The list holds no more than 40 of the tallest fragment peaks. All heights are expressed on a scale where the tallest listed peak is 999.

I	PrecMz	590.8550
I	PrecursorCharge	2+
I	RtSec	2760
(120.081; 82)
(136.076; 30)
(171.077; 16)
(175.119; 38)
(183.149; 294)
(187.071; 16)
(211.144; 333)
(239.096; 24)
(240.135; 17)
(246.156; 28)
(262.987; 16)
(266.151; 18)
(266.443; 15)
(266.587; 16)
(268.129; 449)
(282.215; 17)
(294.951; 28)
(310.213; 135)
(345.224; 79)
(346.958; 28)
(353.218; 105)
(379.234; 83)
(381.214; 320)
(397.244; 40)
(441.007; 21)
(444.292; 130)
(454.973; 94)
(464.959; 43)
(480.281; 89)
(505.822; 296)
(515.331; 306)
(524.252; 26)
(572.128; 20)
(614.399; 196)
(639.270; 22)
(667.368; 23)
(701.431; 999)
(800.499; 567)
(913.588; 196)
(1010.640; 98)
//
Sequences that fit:
#1 [Acetyl]-GAPLVSVAVVAR (near certain, 99%)
PTMs: acetylation on the N-terminus; Formula: C53H93N15O15; Precursor mass error: -1.8 ppm; Backbone bonds with an ion: 10 of 11; Organism: Homo sapiens; Order not fixed by the main ion series: G1-A2
Fragment annotation: 171.08 is b2; 175.12 is y1; 183.15 is int PL-CO; 211.14 is int PL; 240.14 is a3; 246.16 is y2; 268.13 is b3; 310.21 is int PLV; 345.22 is y3; 353.22 is a4; 381.21 is b4; 397.24 is int PLVS; 444.29 is y4; 480.28 is b5; 505.82 is y10++; 515.33 is y5; 614.40 is y6; 701.43 is y7; 800.50 is y8; 913.59 is y9; 1010.64 is y10

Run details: The specimen is from Homo sapiens. Fragmentation used: HCD.